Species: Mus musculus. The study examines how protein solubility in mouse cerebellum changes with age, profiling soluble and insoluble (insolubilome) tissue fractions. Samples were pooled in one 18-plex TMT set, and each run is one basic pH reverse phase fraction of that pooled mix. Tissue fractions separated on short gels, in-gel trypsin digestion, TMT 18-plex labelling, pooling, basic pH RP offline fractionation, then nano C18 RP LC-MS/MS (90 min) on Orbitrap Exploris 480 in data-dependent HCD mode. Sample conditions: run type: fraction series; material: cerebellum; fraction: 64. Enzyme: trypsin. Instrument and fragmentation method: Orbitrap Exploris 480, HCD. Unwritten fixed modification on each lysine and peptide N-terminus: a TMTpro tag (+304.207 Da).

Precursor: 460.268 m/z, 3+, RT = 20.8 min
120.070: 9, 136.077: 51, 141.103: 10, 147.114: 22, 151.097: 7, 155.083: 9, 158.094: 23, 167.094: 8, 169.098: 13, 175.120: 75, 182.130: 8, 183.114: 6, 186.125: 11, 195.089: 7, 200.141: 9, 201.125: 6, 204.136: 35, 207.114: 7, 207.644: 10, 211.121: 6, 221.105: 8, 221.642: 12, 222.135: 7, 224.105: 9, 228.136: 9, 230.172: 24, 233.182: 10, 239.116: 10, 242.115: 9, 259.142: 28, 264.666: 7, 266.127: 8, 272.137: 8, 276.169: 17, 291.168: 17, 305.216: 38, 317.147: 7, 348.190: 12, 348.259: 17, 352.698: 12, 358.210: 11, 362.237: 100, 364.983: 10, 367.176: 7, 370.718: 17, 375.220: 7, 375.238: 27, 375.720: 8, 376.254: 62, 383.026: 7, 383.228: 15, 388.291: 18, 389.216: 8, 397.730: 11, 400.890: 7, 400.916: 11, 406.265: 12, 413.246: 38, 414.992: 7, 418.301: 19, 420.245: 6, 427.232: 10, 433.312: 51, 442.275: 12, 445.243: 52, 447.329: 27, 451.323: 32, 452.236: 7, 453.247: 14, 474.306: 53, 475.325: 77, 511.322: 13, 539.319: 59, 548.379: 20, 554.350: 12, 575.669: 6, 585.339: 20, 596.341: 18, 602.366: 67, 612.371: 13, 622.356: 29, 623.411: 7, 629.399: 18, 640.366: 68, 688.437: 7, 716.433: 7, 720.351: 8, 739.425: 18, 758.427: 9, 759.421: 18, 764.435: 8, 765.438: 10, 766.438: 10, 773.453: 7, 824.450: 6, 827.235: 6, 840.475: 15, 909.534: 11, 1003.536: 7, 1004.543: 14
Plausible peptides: {"AYTHQVVTR": "secure, 99%"}
Chemical formula: C55[13C]7H100N16[15N]2O17
Calculated monoisotopic mass: 1377.7689 Da
Share of listed intensity explained: 41%
Backbone bonds with an ion: 8 of 8
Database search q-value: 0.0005
Protein match: Cyclin-dependent kinase 7 (Cdk7, Q03147)
Protein's organism: Mus musculus
Measured neutral mass: 1377.782 Da
Ions assigned:
- immonium Y, 136.077
- y(1)-NH3, 158.094
- y(1), 175.120
- y(2)-NH3, 259.142
- y(2), 276.169
- tag ion, 305.216
- a(1), 348.259
- y(3)-NH3, 358.210
- int THQ, 367.176
- y(3), 375.238
- b(1), 376.254
- b(4) 2+, 389.216
- b(5) 2+, 453.247
- y(4), 474.306
- a(2), 511.322
- b(2), 539.319
- y(5)-NH3, 585.339
- y(5), 602.366
- a(3), 612.371
- b(3)-H2O, 622.356
- b(3), 640.366
- y(6), 739.425
- b(4)-H2O, 759.421
- y(7), 840.475
- y(8), 1003.536